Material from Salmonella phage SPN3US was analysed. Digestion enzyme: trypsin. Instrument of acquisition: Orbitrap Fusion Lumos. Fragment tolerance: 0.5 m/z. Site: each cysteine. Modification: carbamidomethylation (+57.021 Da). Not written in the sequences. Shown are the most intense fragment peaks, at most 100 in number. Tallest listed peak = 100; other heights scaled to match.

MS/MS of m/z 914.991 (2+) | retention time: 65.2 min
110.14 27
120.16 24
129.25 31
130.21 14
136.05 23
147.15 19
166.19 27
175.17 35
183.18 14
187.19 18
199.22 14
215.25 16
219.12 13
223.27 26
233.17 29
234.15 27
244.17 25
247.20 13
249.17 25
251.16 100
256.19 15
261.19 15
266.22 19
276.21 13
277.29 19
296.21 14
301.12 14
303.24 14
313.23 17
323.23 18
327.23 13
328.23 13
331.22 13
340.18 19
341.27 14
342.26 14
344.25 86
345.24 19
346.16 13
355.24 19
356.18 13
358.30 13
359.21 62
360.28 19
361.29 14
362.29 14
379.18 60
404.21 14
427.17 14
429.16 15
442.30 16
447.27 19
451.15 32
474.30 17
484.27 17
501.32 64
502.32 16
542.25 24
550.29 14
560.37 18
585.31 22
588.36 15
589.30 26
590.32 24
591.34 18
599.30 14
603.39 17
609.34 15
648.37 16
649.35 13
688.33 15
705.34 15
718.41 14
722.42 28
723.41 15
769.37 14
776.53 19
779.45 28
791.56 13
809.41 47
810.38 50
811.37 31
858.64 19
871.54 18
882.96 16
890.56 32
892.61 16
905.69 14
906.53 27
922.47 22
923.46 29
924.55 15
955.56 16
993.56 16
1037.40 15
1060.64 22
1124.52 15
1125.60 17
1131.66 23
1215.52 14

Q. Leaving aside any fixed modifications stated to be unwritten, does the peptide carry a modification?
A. No reportable modification.

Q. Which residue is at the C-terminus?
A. Lysine [K].

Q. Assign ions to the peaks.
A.
y1 +K: 147.15
y3 +GV: 303.24
y4 +T: 404.21
y5 +P: 501.32
y6 +F: 648.37
y7 +G: 705.34
y8 +A: 776.53
y10 +GG: 890.56
y12 +GL: 1060.64
y13 +A: 1131.66
y18^2+: 858.64
b2 +IH: 251.16
b3 +Q: 379.18
b4 +Y: 542.25
b5 +G: 599.30
b7 +VA: 769.37
b12: 1124.52
y1-H2O: 129.25
y5-NH3: 484.27
y7-NH3: 688.33
b2-H2O: 233.17
b3-NH3: 362.29
b8-NH3: 809.41
b9-NH3: 922.47
Imm-H: 110.14
Imm-F: 120.16
Imm-Y: 136.05
y5 M+1: 502.32

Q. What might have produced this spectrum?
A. IHQYGVAGLGGAGFPTGVK 0.99

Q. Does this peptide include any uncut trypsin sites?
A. None were missed.

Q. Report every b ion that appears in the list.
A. b2, b3, b4, b5, b7 and b12.

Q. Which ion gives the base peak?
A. m/z 251.16, ion b2, the first 2 residues (IH), charge 1+.

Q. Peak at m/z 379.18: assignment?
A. m/z 379.18 = b3; the first 3 residues (IHQ), charge 1+.